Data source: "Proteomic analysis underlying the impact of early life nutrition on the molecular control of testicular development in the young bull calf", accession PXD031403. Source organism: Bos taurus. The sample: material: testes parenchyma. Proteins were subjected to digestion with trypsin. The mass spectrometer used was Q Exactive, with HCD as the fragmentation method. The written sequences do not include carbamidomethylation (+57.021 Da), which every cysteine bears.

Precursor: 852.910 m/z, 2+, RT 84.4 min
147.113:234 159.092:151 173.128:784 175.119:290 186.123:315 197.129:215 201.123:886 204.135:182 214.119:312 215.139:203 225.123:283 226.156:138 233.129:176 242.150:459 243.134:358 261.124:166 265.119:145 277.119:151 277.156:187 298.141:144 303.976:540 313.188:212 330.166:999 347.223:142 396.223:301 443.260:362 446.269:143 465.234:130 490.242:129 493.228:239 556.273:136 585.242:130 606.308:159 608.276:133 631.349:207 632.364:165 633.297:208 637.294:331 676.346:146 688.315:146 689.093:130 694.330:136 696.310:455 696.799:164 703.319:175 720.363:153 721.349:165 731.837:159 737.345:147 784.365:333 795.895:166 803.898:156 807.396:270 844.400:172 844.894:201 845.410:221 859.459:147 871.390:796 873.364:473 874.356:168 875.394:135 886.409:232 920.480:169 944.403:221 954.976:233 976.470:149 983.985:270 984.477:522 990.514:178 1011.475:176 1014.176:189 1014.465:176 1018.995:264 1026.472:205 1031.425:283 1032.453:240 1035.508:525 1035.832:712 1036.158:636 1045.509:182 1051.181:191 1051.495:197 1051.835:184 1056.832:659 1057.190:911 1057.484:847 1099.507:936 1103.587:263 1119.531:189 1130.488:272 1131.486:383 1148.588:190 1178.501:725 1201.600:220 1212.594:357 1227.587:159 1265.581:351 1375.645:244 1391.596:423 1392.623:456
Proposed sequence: SLEYLDLSFNQM(+15.99)TK (0.99)
Mods: oxidation on M12; Formula: C75H117N17O26S; Monoisotopic mass: 1703.8076 Da; Intensity explained: 30%; Cleavages seen: 9 of 13; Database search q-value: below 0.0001; Order not shown by the fragments: S1-L2, N10-T13
What each peak is: 147.11 [y1] | 637.29 [y5] | 784.37 [y6] | 871.39 [y7] | 984.48 [y8] | 1099.51 [y9] | 1212.59 [y10] | 1375.65 [y11] | 201.12 [b2] | 330.17 [b3] | 493.23 [b4] | 606.31 [b5] | 721.35 [b6] | 720.36 [y6-CH4SO] | 807.40 [y7-CH4SO] | 920.48 [y8-CH4SO] | 1035.51 [y9-CH4SO] | 1148.59 [y10-CH4SO] | 703.32 [b6-H2O] | 173.13 [a2] | 465.23 [a4] | 844.40 [p-NH3++]